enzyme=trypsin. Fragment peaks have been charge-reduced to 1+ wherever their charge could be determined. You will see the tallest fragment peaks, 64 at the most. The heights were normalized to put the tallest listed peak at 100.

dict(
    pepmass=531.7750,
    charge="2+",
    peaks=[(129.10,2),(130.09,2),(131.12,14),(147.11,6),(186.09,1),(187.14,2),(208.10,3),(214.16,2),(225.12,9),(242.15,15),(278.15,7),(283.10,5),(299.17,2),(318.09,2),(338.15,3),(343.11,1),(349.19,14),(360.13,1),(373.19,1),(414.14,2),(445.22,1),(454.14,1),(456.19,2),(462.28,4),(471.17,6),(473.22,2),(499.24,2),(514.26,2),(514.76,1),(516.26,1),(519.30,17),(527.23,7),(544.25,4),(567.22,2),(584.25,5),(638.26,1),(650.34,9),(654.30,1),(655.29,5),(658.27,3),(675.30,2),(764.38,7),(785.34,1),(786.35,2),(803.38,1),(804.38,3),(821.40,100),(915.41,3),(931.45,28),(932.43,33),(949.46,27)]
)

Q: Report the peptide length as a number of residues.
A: A total of 10 residues.

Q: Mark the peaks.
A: 147.11 is y1, 278.15 is y2, 349.19 is y3, 462.28 is y4, 519.30 is y5, 650.34 is y6, 764.38 is y7, 821.40 is y8, 949.46 is y9, 242.15 is b2, 299.17 is b3, 544.25 is b5, 129.10 is y1-H2O, 130.09 is y1-NH3, 804.38 is y8-NH3, 932.43 is y9-NH3, 225.12 is b2-NH3, 527.23 is b5-NH3, 584.25 is b6-NH3, 214.16 is a2, 516.26 is a5, 186.09 is int QG, 360.13 is int GNMG, 373.19 is int MGLA

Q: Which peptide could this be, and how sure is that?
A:
#1 IQGNMGLAMK (confidence 0.99)

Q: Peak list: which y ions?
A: y1, y2, y3, y4, y5, y6, y7, y8 and y9.

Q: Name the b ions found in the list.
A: b2, b3 and b5.

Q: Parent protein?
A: Sterol carrier protein 2 (SFRICE_014547, A0A2H1WL01, Spodoptera frugiperda), residues 507 to 516; it is shared, with other genes numbering 2.